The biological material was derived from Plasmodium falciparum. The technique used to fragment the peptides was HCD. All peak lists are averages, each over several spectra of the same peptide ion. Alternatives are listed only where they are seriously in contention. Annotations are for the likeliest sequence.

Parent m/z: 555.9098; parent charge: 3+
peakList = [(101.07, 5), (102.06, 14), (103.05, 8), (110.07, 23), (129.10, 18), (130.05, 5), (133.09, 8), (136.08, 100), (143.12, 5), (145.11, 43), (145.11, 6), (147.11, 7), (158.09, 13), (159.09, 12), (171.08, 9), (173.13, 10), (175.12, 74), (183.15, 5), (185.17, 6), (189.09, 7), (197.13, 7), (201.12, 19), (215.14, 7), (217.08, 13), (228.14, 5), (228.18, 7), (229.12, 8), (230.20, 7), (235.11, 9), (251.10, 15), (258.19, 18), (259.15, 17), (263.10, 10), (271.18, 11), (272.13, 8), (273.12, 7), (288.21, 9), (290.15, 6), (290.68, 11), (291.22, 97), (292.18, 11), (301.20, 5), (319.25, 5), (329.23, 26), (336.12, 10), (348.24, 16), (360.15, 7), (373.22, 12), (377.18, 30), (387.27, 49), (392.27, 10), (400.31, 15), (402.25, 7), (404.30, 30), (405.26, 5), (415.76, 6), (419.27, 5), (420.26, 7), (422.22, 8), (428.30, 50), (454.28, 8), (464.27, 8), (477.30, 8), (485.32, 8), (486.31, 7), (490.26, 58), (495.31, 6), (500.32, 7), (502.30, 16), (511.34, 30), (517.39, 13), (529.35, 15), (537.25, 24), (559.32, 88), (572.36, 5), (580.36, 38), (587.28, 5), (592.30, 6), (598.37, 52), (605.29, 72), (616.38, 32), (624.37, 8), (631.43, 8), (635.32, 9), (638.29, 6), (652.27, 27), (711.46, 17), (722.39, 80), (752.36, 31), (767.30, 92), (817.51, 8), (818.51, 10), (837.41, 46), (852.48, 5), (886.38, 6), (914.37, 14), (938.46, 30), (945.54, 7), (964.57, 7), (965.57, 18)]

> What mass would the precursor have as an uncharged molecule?
By the relation M = (m/z − 1.00728) × 3, M is 1664.708 Da.

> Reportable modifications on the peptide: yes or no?
Yes (an iTRAQ 4-plex tag on the N-terminus).

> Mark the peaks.
y1 (175.12), y2 (290.15), y3 (377.18), y4 (490.26), y5 (605.29), y6 (752.36), b1 (259.15), b2 (422.22), b3 (537.25), b4 (652.27), b5 (767.30), b6 (914.37), y1-NH3 (158.09), y2-NH3 (273.12), y3-NH3 (360.15), y5-H2O (587.28), a6 (886.38), imm(Y) (136.08), cleaved tag (145.11)

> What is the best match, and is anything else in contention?
(itraq4)-NYDDDFFDLSDR - firm, 99%

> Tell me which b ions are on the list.
b1, b2, b3, b4, b5 and b6.

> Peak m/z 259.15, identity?
The identity of the m/z 259.15 peak is b1: the first residue (N), charge 1+.

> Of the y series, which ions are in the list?
y1, y2, y3, y4, y5 and y6.